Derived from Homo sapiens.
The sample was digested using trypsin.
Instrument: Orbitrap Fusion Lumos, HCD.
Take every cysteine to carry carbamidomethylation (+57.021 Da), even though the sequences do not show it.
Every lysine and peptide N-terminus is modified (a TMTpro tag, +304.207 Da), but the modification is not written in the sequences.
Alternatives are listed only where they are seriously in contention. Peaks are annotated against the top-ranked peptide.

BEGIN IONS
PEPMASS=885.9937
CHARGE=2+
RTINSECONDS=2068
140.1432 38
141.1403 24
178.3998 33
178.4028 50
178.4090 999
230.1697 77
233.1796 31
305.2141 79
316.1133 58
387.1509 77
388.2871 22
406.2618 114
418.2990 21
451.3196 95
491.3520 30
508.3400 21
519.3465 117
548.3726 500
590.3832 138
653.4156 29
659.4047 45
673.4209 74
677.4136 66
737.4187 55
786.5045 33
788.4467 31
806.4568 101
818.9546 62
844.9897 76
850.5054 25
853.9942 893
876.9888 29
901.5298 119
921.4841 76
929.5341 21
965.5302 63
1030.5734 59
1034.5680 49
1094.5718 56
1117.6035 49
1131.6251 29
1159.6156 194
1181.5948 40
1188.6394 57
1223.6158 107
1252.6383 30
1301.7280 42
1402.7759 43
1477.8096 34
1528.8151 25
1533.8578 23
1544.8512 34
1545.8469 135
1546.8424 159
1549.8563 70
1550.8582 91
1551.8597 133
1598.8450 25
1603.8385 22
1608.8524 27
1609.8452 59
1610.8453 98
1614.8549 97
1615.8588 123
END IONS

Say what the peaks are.
tag ion at 305.2141 | b1 at 406.2618 | y1 at 451.3196 | a2 at 491.3520 | b2 at 519.3465 | y2 at 548.3726 | b3 at 590.3832 | y3-H2O at 659.4047 | b4-CH4SO at 673.4209 | y3 at 677.4136 | b4 at 737.4187 | b5-CH4SO at 786.5045 | y4-H2O at 788.4467 | y4 at 806.4568 | b5 at 850.5054 | precursor-CH4SO++ at 853.9942 | precursor-H2O++ at 876.9888 | b6-CH4SO at 901.5298 | y5 at 921.4841 | b6 at 965.5302 | b7-CH4SO at 1030.5734 | y6 at 1034.5680 | b7 at 1094.5718 | y7-CH4SO at 1117.6035 | b8-CH4SO at 1159.6156 | y7 at 1181.5948 | y8-CH4SO at 1188.6394 | b8 at 1223.6158 | y8 at 1252.6383 | y9-CH4SO at 1301.7280

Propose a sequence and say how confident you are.
TLAM[+15.9949]LDEEPK (0.99)

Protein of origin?
Replication factor C subunit 1 (RFC1, P35251), residues 228 to 237.